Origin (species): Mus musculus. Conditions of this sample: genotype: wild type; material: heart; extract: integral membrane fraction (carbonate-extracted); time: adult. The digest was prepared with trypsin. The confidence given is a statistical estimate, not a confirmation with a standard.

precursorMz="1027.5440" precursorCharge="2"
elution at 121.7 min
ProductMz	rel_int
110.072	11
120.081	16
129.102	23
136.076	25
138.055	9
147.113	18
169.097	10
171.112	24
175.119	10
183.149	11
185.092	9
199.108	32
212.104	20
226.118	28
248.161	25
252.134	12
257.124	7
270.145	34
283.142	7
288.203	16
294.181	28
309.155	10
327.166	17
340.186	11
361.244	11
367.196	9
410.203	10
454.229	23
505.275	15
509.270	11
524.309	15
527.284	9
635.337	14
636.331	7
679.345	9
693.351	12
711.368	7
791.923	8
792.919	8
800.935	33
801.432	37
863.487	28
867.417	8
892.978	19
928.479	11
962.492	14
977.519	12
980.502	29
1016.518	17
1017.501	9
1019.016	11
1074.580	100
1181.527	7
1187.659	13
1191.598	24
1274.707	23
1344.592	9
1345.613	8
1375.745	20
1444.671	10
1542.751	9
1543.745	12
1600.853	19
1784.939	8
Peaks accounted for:
129.102 y1-H2O
136.076 immonium Y
147.113 y1
169.097 internal PA
171.112 a2
185.092 internal PS
199.108 b2
212.104 internal PN
226.118 internal PQ
248.161 y2
252.134 b3-H2O
270.145 b3
309.155 internal PNP
327.166 internal PQT
340.186 internal PIT[+27.9949]
361.244 y3
367.196 b4
410.203 internal PSPQ
454.229 b5
524.309 y4
527.284 internal PQTSL
635.337 y5-H2O
636.331 y5-NH3
679.345 b7
791.923 y14-H2O 2+
800.935 y14 2+
801.432 y14 2+ isotope
863.487 y7
867.417 b9
892.978 y16 2+
962.492 b10-H2O
977.519 y8
980.502 b10
1074.580 y9
1187.659 y10
1191.598 b12
1274.707 y11
1375.745 y12
1600.853 y14
1784.939 y16
First choice: TPAPSPQTSLPNPIT[+27.9949]YLTK 85% or something else 15%
Modifications: formylation on T15
Elemental formula: C93H148N22O30
Error: +0.1 ppm
Bond coverage: 14 of 18
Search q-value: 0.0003
Protein: NADH dehydrogenase [ubiquinone] 1 beta subcomplex subunit 10 (Ndufb10, Q9DCS9)
Observed mass: 2053.073 Da